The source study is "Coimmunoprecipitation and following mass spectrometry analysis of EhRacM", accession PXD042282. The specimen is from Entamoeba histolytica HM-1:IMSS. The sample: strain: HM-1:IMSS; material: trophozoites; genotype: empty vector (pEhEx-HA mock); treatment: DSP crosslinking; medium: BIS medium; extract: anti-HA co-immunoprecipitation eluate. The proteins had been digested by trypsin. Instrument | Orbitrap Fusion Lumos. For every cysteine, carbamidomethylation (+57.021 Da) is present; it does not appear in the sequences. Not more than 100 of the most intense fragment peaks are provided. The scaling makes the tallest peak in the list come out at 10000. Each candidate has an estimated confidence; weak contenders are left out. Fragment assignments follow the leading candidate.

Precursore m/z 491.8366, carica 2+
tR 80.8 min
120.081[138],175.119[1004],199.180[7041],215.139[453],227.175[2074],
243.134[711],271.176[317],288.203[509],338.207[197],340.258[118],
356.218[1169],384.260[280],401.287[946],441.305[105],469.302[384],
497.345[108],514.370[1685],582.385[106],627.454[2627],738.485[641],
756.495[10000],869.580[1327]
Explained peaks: 175.12 is y_1 +R, 288.20 is y_2 +I, 401.29 is y_3 +L, 514.37 is y_4 +L, 627.45 is y_5 +L, 756.50 is y_6 +E, 869.58 is y_7 +I, 227.18 is b_2 +LI, 356.22 is b_3 +E, 469.30 is b_4 +L, 582.39 is b_5 +L, 271.18 is y_2-17, 384.26 is y_3-17, 497.35 is y_4-17, 738.49 is y_6-18, 338.21 is b_3-18, 199.18 is a_2, 441.31 is a_4, 215.14 is internal IE-28, 243.13 is internal IE, 340.26 is internal LLL
Sequences that fit:
1) LIELLLIR (prob. 0.99)
Modified residues: none | Precursor error: -0.0 ppm | Matched intensity: 100% | Protein: Actin-related protein 2 (EHI_111050, C4M5I6) | Residues: 186-193 | Protein's organism: Entamoeba histolytica | Order not fixed by the main ion series: none